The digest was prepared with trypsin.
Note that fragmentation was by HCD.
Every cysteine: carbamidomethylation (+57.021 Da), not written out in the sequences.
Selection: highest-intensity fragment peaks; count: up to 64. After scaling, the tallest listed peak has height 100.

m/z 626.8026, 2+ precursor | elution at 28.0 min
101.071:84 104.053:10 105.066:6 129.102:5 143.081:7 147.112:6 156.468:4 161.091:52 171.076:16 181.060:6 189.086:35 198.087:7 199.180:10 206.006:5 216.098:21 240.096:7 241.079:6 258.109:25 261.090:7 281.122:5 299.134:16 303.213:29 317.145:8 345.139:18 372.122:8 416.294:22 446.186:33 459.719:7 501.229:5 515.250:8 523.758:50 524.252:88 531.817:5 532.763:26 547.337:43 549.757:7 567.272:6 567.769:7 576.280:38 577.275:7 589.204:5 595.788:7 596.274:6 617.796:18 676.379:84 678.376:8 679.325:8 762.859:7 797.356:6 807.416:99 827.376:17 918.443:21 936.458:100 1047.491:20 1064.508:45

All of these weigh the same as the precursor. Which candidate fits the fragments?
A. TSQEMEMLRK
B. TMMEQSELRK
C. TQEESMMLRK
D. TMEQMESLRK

Choice A, TSQEMEMLRK.

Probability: 0.99
Ion assignments: y1 147.112, y2 303.213, y3 416.294, y4 547.337, y5 676.379, y6 807.416, y7 936.458, y8 1064.508, y8++ 532.763, y9++ 576.280, b2 189.086, b3 317.145, b4 446.186, y1-H2O 129.102, y7-H2O 918.443, y8-NH3 1047.491, y8-H2O++ 523.758, y8-NH3++ 524.252, y9-H2O++ 567.272, y9-NH3++ 567.769, b2-H2O 171.076, b3-H2O 299.134, a2 161.091, precursor-H2O++ 617.796, int SQ-H2O 198.087, int SQ 216.098, int QE-H2O 240.096, int QE 258.109, int EM 261.090, int SQE 345.139, imm(Q) 101.071, imm(M) 104.053